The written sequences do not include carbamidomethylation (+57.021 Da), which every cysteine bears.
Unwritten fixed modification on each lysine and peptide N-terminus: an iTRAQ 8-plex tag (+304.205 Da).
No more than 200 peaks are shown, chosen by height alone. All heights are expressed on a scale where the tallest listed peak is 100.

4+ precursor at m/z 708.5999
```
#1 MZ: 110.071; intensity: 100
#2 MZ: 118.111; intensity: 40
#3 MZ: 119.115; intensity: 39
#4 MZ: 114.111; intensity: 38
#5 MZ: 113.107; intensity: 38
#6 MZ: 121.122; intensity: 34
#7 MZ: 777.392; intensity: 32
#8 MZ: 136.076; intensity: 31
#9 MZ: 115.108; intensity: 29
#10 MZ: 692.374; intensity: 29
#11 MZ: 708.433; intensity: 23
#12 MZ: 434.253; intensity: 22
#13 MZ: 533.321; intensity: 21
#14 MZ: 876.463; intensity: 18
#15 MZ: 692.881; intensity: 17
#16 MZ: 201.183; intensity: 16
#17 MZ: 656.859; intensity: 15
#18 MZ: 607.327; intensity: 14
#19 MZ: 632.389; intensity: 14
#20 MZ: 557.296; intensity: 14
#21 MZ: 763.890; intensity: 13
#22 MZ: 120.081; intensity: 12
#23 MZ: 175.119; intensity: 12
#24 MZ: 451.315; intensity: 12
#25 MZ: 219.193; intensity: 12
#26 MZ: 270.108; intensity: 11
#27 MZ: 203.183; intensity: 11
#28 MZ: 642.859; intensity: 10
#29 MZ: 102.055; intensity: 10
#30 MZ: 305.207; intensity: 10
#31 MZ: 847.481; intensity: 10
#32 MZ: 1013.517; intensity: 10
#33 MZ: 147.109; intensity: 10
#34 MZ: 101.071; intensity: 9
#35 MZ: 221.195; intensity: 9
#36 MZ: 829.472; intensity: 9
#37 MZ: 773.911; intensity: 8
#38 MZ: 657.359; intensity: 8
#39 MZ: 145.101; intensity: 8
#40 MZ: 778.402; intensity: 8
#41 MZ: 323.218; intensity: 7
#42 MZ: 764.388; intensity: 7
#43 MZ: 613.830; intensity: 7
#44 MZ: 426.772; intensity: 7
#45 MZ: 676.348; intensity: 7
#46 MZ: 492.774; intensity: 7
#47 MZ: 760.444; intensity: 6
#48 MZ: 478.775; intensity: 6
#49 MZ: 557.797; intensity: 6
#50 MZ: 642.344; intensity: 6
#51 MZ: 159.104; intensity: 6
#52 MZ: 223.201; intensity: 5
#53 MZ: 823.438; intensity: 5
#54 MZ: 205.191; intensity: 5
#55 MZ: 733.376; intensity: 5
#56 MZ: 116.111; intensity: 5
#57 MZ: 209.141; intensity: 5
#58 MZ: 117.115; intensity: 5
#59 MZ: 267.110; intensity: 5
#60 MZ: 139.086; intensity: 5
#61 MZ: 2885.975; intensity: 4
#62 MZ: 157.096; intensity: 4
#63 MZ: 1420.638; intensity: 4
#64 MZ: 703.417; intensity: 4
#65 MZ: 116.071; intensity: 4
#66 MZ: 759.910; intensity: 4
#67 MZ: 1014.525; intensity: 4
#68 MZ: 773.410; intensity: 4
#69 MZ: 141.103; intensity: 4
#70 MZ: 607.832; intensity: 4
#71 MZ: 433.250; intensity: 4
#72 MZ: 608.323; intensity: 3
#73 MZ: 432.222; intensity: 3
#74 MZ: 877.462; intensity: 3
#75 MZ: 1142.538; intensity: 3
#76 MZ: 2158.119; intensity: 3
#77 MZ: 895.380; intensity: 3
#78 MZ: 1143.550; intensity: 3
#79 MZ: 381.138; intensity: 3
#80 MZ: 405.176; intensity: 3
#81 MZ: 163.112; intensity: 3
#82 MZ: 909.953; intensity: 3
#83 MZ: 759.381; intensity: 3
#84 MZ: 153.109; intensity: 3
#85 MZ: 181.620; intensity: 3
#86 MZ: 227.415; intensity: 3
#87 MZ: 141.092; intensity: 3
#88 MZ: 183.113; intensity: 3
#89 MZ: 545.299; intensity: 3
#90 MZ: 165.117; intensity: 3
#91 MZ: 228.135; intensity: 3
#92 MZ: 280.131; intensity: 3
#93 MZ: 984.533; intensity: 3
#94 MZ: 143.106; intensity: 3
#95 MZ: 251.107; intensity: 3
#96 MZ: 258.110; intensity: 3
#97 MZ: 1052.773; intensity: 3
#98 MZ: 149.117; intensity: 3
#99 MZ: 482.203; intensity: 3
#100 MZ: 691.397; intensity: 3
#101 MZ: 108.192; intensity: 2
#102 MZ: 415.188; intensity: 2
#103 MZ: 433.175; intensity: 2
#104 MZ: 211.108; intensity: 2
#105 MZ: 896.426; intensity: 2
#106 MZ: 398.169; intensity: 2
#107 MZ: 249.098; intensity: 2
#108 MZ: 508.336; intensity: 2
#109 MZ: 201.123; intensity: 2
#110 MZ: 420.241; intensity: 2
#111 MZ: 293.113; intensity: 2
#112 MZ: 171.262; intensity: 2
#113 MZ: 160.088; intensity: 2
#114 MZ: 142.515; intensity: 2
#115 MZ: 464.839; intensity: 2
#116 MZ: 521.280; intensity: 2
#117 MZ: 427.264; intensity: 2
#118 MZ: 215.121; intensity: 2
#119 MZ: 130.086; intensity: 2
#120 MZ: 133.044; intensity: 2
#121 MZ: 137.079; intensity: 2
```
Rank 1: EVVAGSHELGQDYEHVTMLQER - secure
Modified residues: only the fixed ones
Calculated mass: 2830.3863 Da
Precursor mass error: -5.6 ppm
Bonds covered: 20 of 21
Taxon: Capra hircus
Precursor neutral mass: 2830.370 Da
Order taken from the database: Q20-E21
Fragment assignments: 101.071 -> imm(Q) | 102.055 -> imm(E) | 110.071 -> imm(H) | 113.107 -> reporter ion | 114.111 -> reporter ion | 115.108 -> reporter ion | 116.111 -> reporter ion | 117.115 -> reporter ion | 118.111 -> reporter ion | 119.115 -> reporter ion | 121.122 -> reporter ion | 136.076 -> imm(Y) | 137.079 -> imm(Y) M+1 | 175.119 -> y1 | 183.113 -> VT-H2O internal | 201.123 -> VT internal | 228.135 -> VAG internal | 249.098 -> HE-H2O internal | 258.110 -> QE internal | 267.110 -> HE internal | 293.113 -> YE internal | 415.188 -> y3-NH3 | 432.222 -> y3 | 434.253 -> b1 | 492.774 -> b7++ | 533.321 -> b2 | 545.299 -> y4 | 557.296 -> b8++ | 557.797 -> b8++ M+1 | 613.830 -> b9++ | 632.389 -> b3 | 642.344 -> b10++ | 676.348 -> y5 | 703.417 -> b4 | 759.381 -> y6-H2O | 760.444 -> b5 | 763.890 -> b12++ | 764.388 -> b12++ M+1 | 777.392 -> y6 | 778.402 -> y6 M+1 | 829.472 -> b6-H2O | 847.481 -> b6 | 876.463 -> y7 | 877.462 -> y7 M+1 | 909.953 -> b14++ | 984.533 -> b7 | 1013.517 -> y8 | 1014.525 -> y8 M+1 | 1142.538 -> y9 | 1143.550 -> y9 M+1 | 1420.638 -> y11

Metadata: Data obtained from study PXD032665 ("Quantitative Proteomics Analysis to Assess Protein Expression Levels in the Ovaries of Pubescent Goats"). Source organism: Capra hircus. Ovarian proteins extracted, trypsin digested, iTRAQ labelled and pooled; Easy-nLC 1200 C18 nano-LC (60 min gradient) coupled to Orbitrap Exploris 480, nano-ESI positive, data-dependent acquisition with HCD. Digested with trypsin.